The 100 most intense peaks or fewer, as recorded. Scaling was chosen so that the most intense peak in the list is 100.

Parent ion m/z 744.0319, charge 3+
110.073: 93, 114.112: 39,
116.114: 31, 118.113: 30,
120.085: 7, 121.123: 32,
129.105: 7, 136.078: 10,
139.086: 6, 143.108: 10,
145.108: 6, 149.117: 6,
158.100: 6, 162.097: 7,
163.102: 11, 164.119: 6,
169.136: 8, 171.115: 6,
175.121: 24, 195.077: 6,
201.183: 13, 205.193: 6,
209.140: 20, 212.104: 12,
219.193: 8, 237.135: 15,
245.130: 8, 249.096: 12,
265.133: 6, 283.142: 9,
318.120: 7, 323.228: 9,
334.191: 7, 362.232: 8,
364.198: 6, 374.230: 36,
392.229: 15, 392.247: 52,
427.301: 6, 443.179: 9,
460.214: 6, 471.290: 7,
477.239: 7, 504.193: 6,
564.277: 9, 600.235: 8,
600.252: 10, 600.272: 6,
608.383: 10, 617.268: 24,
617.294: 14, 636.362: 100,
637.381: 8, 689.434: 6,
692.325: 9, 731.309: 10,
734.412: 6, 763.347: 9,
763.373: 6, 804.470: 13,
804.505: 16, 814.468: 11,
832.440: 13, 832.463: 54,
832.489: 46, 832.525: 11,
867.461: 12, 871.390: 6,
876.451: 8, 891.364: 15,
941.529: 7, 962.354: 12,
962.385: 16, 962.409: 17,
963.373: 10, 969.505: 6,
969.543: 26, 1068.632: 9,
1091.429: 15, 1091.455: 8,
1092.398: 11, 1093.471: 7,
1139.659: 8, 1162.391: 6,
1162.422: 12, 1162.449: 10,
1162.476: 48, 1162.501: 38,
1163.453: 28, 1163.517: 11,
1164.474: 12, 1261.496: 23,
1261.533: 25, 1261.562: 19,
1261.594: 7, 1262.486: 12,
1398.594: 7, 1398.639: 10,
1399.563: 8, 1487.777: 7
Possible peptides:
- (itraq8)-SPFPVHVAEAC(cam)NPNAC(cam)R [90%]
Molecular formula: C88[13C]7H148N29[15N]O28S2
Theoretical neutral mass: 2229.0726 Da
Explained intensity: 48%
Bond coverage: 11 of 16
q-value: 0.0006
From protein: Calponin-homology (CH) domain-containing protein (FLNC, A0ABI7X0E5)
Position in protein: 463-479
Taxon: Felis catus
Order not fixed by the main ion series: P4-V5, C11-N12, P13-C16
Fragment ions: 110.073 -> Imm-H; 114.112 -> reporter; 116.114 -> reporter; 118.113 -> reporter; 171.115 -> int(VA); 175.121 -> y1; 209.140 -> int(VH-CO); 212.104 -> int(NP); 237.135 -> int(VH); 245.130 -> int(PF); 283.142 -> int(PNA); 318.120 -> y2-NH3; 334.191 -> int(PVH); 392.247 -> b1; 471.290 -> b2-H2O; 600.252 -> y5-NH3; 608.383 -> a3; 617.294 -> y5; 636.362 -> b3; 814.468 -> b5-H2O; 832.489 -> b5; 871.390 -> y15++; 891.364 -> y7; 962.385 -> y8; 969.543 -> b6; 1068.632 -> b7; 1091.429 -> y9; 1139.659 -> b8; 1162.476 -> y10; 1261.533 -> y11; 1398.594 -> y12

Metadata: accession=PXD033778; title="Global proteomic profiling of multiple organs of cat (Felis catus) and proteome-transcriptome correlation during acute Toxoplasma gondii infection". The material is from Felis catus. The proteins had been digested by trypsin. Measurements were performed with TripleTOF 5600 as the instrument.